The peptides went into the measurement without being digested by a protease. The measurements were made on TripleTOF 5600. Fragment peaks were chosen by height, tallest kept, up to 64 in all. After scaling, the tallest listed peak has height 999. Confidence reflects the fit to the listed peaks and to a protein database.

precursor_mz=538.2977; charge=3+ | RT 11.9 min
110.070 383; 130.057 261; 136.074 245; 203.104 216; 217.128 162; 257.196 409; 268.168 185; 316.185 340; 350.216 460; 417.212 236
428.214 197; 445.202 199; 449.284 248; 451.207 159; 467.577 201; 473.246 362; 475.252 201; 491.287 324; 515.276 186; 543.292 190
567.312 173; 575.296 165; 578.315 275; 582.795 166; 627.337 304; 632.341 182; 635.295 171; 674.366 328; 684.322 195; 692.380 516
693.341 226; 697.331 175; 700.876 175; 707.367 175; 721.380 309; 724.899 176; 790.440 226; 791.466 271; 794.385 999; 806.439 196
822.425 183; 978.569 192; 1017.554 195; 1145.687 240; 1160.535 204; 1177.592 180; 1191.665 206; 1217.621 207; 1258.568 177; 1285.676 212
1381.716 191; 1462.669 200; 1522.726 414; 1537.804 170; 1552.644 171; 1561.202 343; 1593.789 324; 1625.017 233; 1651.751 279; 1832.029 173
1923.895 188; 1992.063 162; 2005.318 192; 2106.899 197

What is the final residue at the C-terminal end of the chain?
E, that is, glutamate.

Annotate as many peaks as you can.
[(491.287, "y4"), (721.380, "y6"), (822.425, "y7"), (582.795, "y10++"), (632.341, "y11++"), (700.876, "y12++"), (467.577, "y12+++"), (350.216, "b3"), (449.284, "b4"), (692.380, "b6"), (791.466, "b7"), (674.366, "b6-H2O"), (724.899, "b13-NH3++"), (110.070, "imm H")]

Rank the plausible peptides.
VLHVWGVTTEKSKE
Reliability: 99%
Next best: none